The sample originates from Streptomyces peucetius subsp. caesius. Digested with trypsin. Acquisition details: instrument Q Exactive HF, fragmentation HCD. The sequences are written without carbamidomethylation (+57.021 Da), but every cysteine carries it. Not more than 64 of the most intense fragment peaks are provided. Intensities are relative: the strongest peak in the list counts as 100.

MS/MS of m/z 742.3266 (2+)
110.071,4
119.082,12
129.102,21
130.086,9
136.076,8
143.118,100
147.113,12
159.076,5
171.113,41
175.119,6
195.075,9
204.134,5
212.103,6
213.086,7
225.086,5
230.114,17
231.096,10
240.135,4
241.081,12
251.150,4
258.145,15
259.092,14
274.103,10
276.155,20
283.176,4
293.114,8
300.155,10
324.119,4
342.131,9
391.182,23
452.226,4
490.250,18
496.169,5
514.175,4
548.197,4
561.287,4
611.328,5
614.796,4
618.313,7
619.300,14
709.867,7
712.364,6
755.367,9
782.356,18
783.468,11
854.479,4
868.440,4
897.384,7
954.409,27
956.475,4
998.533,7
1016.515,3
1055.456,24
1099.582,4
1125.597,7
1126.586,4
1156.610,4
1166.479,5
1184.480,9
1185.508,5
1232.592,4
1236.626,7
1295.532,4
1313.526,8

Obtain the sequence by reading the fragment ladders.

The precursor has m/z 742.3266 and charge 2+, which gives a neutral mass of 1482.639 Da.

y ladder, read from the C-terminal end, beginning with water plus a proton (19.018):
y1 147.113: +128.095 = K
y2 276.155: +129.042 = E
y3 391.182: +115.027 = D
y4 490.250: +99.068 = V
y6 782.356: +292.106 = possibly E + Y
y7 897.384: +115.028 = D
y8 954.409: +57.025 = G
y9 1055.456: +101.047 = T
y11 1313.526: +258.070 = a gap consistent with E + E
How far from the last y ion to MH+? 170.12 = possibly A + V, or G + L/I

b series, N-terminal end first, starting from the mass of a proton (1.007):
b2 171.113: +170.106 = possibly A + V, or G + L/I
b3 300.155: +129.042 = E

Across the two ladders, b 300.155 to the complement of y 1055.456: 129.04 = E

Together the steps give <gap 170.106>EETGD<gap 292.106>VDEK, with each open stretch written as its mass.

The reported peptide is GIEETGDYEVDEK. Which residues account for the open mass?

GI weighs 170.106, for the gap of 170.106.
YE weighs 292.106, for the gap of 292.106.
The whole peptide comes to 1482.636 Da, against 1482.639 measured.

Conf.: 99%
Annotated peaks: y1-H2O at 129.10 | y1-NH3 at 130.09 | imm Y at 136.08 | a2 at 143.12 | y1 at 147.11 | TG internal at 159.08 | b2 at 171.11 | ET-H2O internal at 213.09 | ET internal at 231.10 | EE-H2O internal at 241.08 | y2-H2O at 258.15 | EE internal at 259.09 | TGD internal at 274.10 | y2 at 276.16 | YE internal at 293.11 | b3 at 300.16 | y3 at 391.18 | y4 at 490.25 | y6 at 782.36 | y7 at 897.38 | y8 at 954.41 | y9 at 1055.46 | y10-H2O at 1166.48 | y11-H2O at 1295.53 | y11 at 1313.53